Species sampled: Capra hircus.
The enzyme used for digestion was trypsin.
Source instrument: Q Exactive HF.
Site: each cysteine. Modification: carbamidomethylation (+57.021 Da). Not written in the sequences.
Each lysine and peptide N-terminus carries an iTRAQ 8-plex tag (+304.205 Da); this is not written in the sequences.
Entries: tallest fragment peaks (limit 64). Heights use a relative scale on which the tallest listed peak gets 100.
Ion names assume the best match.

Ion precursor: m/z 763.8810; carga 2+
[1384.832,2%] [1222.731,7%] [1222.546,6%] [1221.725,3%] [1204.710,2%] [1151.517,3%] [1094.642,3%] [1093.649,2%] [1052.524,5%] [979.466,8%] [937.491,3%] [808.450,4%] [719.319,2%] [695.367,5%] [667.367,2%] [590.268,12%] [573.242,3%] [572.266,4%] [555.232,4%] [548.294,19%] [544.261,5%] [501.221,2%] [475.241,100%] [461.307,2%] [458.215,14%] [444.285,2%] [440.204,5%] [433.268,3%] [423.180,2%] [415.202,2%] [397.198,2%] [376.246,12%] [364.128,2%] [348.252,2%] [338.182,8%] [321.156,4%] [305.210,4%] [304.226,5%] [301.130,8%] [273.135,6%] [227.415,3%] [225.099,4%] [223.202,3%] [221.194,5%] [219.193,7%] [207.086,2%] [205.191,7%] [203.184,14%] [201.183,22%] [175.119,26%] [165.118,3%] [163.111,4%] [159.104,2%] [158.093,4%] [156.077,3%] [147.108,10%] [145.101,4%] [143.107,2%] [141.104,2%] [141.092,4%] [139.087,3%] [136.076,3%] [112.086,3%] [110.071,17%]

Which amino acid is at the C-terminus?
R = arginine.

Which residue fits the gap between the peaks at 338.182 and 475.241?
The gap equals 137.059 and corresponds to histidine (H), which has a residue mass of 137.059.

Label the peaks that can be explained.
110.07	H immonium
112.09	R-NH3 immonium
136.08	Y immonium
158.09	y1-NH3+
175.12	y1+
273.14	int. HY-CO
301.13	int. HY
305.21	intact tag
321.16	y2-NH3+
338.18	y2+
348.25	a1+
376.25	b1+
433.27	b2+
458.22	y3-NH3+
475.24	y3+
548.29	b3+
573.24	y4-NH3+
590.27	y4+
667.37	a4+
695.37	b4+
719.32	y5+
808.45	b5+
937.49	b6+
979.47	y7+
1052.52	b7+
1151.52	y9+

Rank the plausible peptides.
AGDFLEN[+0.9840]HYR
ID confidence: almost certain, 99%

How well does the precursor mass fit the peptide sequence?
By calculation the m/z is 763.8807, which means an error of +0.4 ppm.